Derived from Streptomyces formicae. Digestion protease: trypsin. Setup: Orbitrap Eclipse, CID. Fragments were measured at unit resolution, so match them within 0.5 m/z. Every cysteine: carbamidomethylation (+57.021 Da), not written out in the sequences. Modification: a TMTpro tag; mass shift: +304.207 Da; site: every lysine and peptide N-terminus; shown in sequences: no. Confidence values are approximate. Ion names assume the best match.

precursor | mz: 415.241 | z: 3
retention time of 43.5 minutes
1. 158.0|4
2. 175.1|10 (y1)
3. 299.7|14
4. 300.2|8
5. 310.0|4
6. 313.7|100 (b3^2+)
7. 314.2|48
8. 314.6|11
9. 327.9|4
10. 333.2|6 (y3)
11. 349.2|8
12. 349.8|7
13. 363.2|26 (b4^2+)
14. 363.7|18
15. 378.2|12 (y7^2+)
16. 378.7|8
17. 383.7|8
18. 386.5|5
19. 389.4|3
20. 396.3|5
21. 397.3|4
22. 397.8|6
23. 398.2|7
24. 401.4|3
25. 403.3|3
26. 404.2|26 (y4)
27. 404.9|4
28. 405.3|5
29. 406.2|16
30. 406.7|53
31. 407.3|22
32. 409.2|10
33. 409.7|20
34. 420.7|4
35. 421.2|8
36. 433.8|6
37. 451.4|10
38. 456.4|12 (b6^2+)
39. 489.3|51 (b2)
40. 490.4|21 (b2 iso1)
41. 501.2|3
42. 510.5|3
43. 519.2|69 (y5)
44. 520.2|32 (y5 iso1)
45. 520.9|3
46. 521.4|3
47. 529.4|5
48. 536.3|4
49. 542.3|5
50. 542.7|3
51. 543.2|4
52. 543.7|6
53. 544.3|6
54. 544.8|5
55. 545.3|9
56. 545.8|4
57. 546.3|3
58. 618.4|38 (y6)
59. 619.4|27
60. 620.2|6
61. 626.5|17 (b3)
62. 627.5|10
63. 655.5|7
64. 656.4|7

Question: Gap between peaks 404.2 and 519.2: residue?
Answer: gap=115.0; residue=aspartate (D); residue mass=115.0

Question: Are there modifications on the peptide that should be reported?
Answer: No, none.

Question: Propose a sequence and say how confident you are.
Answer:
1) LAHVDASAR [high, 99%]

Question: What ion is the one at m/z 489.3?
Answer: At m/z 489.3: b2, corresponding to the first 2 residues (LA), charge 1+.